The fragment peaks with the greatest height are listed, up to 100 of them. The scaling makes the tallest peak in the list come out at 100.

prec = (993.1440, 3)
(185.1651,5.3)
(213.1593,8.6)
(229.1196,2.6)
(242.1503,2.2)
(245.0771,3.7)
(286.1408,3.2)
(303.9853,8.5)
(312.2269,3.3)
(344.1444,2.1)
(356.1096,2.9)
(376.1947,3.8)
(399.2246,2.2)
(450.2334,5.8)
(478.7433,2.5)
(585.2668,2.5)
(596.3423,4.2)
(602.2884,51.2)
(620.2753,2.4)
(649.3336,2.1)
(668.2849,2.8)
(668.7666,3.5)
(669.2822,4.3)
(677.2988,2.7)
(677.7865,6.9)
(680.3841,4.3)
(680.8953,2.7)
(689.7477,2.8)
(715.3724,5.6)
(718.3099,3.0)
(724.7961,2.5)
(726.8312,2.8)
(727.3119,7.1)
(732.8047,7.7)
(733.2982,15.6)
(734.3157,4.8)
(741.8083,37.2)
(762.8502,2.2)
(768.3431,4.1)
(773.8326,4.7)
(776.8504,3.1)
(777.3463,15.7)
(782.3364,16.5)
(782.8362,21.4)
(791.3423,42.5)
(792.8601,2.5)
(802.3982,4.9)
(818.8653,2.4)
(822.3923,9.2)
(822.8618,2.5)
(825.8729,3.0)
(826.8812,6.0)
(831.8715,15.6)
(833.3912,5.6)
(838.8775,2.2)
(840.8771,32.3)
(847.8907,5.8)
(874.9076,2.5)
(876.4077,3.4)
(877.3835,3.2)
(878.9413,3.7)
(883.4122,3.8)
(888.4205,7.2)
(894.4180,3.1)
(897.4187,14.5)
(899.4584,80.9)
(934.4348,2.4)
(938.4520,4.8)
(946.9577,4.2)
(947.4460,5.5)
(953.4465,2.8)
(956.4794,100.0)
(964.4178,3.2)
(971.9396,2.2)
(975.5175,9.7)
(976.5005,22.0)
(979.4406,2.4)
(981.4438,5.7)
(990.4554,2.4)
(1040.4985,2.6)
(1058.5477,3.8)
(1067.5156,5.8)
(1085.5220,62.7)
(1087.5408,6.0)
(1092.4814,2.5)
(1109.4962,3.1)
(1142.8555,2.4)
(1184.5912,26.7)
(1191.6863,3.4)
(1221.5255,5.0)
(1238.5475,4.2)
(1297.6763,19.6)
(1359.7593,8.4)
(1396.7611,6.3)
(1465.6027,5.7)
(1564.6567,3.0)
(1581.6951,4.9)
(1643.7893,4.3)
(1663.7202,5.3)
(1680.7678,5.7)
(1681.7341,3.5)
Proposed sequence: QSQGQDHLSQEDEVVLVEGPSLPENSR
Match probability: 0.99
Formula: C123H197N37O49
Monoisotopic mass: 2976.4061 Da
Precursor mass error: +1.4 ppm
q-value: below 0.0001
From protein: NFATC2-interacting protein (NFATC2IP, F6QF17)
Residues the ladder does not order: Q1-S9, D12-E13, P23-E24, N25-R27
Fragment matches: int. VL-CO 185.1651 | int. VL 213.1593 | int. EV 229.1196 | int. ED 245.0771 | int. VEG 286.1408 | int. VVL 312.2269 | int. DEV 344.1444 | y3 376.1947 | int. LVEG 399.2246 | y8++ 450.2334 | y9++ 478.7433 | y5-NH3 585.2668 | y5 602.2884 | b12-H2O++ 668.2849 | b12-NH3++ 668.7666 | y6 715.3724 | b13-H2O++ 732.8047 | b13-NH3++ 733.2982 | b13++ 741.8083 | b14-H2O++ 782.3364 | b14-NH3++ 782.8362 | b14++ 791.3423 | y7 802.3982 | b15-H2O++ 831.8715 | b15++ 840.8771 | b8-NH3 877.3835 | b16-H2O++ 888.4205 | b16++ 897.4187 | y8 899.4584 | b17++ 946.9577 | a9 953.4465 | y9 956.4794 | b9-NH3 964.4178 | b9 981.4438 | y10-H2O 1067.5156 | y10 1085.5220 | b10-NH3 1092.4814 | b10 1109.4962 | y11 1184.5912 | b11-NH3 1221.5255 | b11 1238.5475 | y12 1297.6763 | b14-NH3 1564.6567 | b15-NH3 1663.7202

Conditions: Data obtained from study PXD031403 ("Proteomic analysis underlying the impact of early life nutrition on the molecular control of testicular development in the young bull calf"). The sample was prepared from Bos taurus. Sample details: material: testes parenchyma. The enzyme used for digestion was trypsin. Fragmentation by HCD; spectra measured on Q Exactive.